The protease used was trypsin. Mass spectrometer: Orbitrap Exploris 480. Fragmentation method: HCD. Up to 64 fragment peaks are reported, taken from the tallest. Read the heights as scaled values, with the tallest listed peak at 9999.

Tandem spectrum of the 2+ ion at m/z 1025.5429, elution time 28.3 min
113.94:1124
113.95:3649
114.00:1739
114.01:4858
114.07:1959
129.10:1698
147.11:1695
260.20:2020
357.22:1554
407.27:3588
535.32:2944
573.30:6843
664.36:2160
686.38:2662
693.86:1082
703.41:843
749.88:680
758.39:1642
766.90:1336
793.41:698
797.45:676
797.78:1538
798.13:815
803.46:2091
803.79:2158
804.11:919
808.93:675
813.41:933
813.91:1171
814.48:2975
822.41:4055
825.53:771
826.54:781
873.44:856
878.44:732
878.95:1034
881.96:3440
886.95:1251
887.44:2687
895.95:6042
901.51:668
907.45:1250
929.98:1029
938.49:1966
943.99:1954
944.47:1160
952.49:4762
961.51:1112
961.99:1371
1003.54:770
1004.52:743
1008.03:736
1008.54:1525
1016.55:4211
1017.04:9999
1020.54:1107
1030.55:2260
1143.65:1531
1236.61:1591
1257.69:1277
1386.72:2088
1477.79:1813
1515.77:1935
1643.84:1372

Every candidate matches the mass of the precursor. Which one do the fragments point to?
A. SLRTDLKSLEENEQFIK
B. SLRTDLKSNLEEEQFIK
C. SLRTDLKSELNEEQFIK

Answer: C
For the b and y ions, the match counts are 22 for A, 22 for B and 26 for C.

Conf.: almost certain, 99%
What each peak is:
y_1+	147.11
y_2+	260.20
y_3+	407.27
y_4+	535.32
y_5+	664.36
y_6+	793.41
y_7+	907.45
y_8+	1020.54
y_10+	1236.61
y_12+	1477.79
b_3+	357.22
b_5+	573.30
b_6+	686.38
b_7+	814.48
b_8+	901.51
b_9+	1030.55
b_10+	1143.65
b_11+	1257.69
b_12+	1386.72
b_12++	693.86
b_13+	1515.77
b_13++	758.39
b_14+	1643.84
b_14++	822.41
b_15++	895.95
b_16++	952.49
y_1-H2O+	129.10
b_7-NH3+	797.45
b_13-NH3++	749.88
b_14-H2O++	813.41
b_14-NH3++	813.91
b_15-H2O++	886.95
b_15-NH3++	887.44
b_16-NH3++	943.99
prec-H2O++	1016.55
prec-NH3++	1017.04